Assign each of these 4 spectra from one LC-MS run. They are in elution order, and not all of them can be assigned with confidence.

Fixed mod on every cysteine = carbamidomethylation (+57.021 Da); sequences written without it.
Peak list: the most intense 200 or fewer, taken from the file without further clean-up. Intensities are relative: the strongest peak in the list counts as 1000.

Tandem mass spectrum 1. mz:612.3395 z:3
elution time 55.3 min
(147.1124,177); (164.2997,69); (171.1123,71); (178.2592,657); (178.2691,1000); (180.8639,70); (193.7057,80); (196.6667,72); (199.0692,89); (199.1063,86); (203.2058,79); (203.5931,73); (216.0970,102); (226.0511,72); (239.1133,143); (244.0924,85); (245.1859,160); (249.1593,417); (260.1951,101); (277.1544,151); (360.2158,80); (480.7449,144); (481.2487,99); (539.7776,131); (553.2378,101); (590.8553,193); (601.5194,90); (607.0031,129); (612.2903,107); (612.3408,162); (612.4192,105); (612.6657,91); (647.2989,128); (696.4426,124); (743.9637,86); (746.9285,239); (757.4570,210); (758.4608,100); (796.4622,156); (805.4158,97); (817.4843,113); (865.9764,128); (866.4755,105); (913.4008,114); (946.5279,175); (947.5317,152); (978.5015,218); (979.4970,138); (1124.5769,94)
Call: NEVHLEIKDPTWIIK (prob. 90%)
Assigned peaks:
147.1124  y1
260.1951  y2
757.4570  y6
746.9285  y12++
796.4622  y13++
244.0924  b2
539.7776  b9++
216.0970  a2
612.3408  precursor+++
758.4608  y6 M+1

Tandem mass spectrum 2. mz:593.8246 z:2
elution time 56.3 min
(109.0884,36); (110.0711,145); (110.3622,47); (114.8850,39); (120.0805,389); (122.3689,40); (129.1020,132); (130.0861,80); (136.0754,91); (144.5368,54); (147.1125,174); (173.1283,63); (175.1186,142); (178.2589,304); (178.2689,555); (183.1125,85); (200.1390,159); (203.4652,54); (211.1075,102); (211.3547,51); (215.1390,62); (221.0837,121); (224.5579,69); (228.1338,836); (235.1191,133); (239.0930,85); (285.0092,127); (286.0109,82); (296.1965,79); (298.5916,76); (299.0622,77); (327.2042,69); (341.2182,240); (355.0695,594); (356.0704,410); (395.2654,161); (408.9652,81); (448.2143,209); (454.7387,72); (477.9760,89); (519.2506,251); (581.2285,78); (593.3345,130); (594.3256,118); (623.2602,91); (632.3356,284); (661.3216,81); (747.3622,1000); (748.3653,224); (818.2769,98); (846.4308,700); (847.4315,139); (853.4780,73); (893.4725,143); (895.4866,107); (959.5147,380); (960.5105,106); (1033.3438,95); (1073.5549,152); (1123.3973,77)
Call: LNLVDLAGSER (prob. 95%)
Assigned peaks:
175.1186  y1
448.2143  y4
519.2506  y5
632.3356  y6
747.3622  y7
846.4308  y8
959.5147  y9
1073.5549  y10
228.1338  b2
341.2182  b3
211.1075  b2-NH3
200.1390  a2
327.2042  NLV internal
748.3653  y7 M+1
847.4315  y8 M+1
960.5105  y9 M+1

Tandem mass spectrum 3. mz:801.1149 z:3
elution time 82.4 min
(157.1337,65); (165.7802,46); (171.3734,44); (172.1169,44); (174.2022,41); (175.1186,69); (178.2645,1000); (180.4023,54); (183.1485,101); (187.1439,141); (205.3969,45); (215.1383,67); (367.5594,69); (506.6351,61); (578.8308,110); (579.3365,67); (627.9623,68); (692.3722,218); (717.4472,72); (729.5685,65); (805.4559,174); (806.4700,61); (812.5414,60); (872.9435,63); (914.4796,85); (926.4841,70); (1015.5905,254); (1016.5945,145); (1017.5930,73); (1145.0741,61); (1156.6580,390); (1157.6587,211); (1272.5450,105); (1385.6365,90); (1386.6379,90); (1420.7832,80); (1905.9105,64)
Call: TIIGSFNGALATVPVQDLGSTVIK (prob. 60%)
Assigned peaks:
717.4472  y7
1156.6580  y11
578.8308  y11++
806.4700  y16++
215.1383  b2
187.1439  a2
579.3365  y11++ M+1
1157.6587  y11 M+1

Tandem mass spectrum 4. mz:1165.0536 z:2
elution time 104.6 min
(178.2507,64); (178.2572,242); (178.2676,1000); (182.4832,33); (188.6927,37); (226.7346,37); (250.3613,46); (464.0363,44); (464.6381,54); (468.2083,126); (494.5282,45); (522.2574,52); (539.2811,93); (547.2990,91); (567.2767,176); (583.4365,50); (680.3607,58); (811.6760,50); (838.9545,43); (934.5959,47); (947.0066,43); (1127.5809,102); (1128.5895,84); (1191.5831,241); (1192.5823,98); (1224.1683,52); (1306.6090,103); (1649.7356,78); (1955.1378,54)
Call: (-17.03)-QLENVLDDLDPESAM(+15.99)LPAGFR (prob. 90%)
Assigned peaks:
547.2990  y5
1191.5831  y11
1306.6090  y12
1649.7356  y15
468.2083  b4
567.2767  b5
680.3607  b6
1127.5809  y11-CH4SO
539.2811  a5
1128.5895  y11-CH4SO M+1
1192.5823  y11 M+1

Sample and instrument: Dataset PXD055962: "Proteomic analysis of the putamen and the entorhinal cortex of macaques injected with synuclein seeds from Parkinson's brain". Sample details: organism: Papio (baboon). Digest: trypsin. Fragmentation was carried out by HCD, with Orbitrap Fusion Lumos as the instrument.